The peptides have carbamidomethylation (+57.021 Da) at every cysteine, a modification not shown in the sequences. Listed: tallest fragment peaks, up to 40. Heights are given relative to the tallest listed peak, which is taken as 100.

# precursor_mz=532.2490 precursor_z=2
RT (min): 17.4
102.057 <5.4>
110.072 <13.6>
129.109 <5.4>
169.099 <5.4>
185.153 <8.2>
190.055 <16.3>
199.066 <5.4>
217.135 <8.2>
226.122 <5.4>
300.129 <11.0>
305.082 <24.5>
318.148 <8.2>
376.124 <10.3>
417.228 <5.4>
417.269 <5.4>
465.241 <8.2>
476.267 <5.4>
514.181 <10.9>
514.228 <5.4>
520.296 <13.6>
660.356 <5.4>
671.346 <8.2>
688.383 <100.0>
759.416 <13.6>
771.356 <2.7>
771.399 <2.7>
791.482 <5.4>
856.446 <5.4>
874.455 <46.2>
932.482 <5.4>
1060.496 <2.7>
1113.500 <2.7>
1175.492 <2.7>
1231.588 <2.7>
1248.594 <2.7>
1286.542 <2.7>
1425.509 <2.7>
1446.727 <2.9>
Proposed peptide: (+42.01)-M(+15.99)DAPAMLTR [strong]
Backbone bonds with an ion: 4 of 8 | Measured neutral mass: 1062.483 Da | Residues the ladder does not order: P4-A5, M6-R9
Interpreted peaks:
688.383  y6
874.455  y8
305.082  b2
190.055  b1
520.296  y4
759.416  y7
376.124  b3
671.346  y6-NH3
169.099  AP internal
856.446  y8-H2O

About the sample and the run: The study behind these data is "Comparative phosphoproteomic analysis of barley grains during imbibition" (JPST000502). The sample: organism: Hordeum vulgare; strain: Golden Promise; material: embryo; extract: phosphopeptide enrichment (HAMMOC, titania). Cleavage enzyme: trypsin. The measurements were made on TripleTOF 5600.